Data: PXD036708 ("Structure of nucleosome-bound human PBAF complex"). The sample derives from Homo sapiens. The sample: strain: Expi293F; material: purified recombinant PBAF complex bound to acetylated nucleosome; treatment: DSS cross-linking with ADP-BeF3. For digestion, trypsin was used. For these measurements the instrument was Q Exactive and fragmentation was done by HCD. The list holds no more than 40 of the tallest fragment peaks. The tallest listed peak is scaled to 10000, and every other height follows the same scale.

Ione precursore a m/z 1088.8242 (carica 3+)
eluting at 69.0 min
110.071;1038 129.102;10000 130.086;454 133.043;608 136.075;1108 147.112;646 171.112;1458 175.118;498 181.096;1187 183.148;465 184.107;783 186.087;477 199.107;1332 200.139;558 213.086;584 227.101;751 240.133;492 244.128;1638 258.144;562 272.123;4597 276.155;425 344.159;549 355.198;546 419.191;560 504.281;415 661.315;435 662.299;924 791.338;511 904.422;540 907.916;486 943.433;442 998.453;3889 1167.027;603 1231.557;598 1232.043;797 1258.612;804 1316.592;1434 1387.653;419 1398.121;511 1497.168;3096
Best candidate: [Carbamidomethyl]-VDPTYGLESSC[Carbamidomethyl]IAGTGPDEPEKLEGAEEEK (0.35)
Measured neutral mass: 3263.451 Da
Ions assigned: {"a_1": 129.102, "y_1-NH3": 130.086, "imm. C(cam)": 133.043, "imm. Y": 136.075, "y_1": 147.112, "int. GL": 171.112, "int. PT-H2O": 181.096, "int. PT": 199.107, "int. DP": 213.086, "int. EP": 227.101, "a_2": 244.128, "y_2-H2O": 258.144, "b_2": 272.123, "y_2": 276.155, "int. PEK": 355.198, "int. PTYG": 419.191, "int. PTYGLE": 661.315, "y_6": 662.299, "y_7": 791.338, "y_8": 904.422, "y_17++": 907.916, "y_18++": 943.433, "y_28+++": 998.453, "y_22++": 1167.027, "y_11": 1258.612, "y_25++": 1316.592, "y_12": 1387.653, "y_26++": 1398.121, "y_28++": 1497.168}